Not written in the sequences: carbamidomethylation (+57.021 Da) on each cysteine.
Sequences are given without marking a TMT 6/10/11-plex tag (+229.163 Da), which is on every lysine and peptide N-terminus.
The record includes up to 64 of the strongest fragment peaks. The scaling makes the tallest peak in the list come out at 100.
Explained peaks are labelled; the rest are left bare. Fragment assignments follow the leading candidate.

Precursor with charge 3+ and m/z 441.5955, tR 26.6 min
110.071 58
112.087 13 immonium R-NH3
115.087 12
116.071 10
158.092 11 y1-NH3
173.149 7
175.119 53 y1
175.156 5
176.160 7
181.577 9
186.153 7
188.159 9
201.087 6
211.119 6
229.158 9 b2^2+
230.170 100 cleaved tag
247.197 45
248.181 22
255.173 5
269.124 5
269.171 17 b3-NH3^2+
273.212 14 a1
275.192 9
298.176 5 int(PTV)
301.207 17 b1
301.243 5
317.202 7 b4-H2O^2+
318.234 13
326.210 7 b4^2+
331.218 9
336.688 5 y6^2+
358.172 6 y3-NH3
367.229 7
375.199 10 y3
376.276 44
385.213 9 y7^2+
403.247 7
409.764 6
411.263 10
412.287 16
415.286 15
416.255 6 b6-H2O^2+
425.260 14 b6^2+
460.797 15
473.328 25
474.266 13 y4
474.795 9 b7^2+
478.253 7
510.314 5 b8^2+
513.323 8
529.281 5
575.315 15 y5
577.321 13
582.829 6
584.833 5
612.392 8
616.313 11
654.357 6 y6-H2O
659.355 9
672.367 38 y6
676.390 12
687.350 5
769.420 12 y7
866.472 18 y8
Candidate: ARPPPTVAER
Confidence: confident, 99%
Also possible: none
Modified residues: only the fixed ones
Precursor mass error: -1.7 ppm
Backbone bonds with an ion: 9 of 9
Protein match: BTB/POZ domain-containing protein 17 (Btbd17, Q9DB72)
Residues: 241-250
Neutral mass: 1321.765 Da
Order not shown by the fragments: none

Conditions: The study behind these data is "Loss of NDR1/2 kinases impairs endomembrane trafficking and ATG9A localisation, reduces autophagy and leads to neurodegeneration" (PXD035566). Organism of origin: Mus musculus. Hippocampus lysis, trypsin digestion, TMT 10-plex labelling, pooling, C18 cleanup, sequential TiO2/Fe-NTA phosphoenrichment (flow-through for total proteome), high-pH reversed-phase fractionation; DDA on Orbitrap Eclipse with HCD MS2 or SPS MS3. The sample: strain: C57BL/6J background; material: hippocampus; time: postnatal day 20; extract: total proteome (phospho-enrichment flow-through), high-pH reversed-phase fraction; tmt mix: 5 control and 5 Ndr1/2 double knockout hippocampi; fraction: high-pH fraction 4. The proteins underwent trypsin digestion. Instrument: Orbitrap Eclipse, HCD.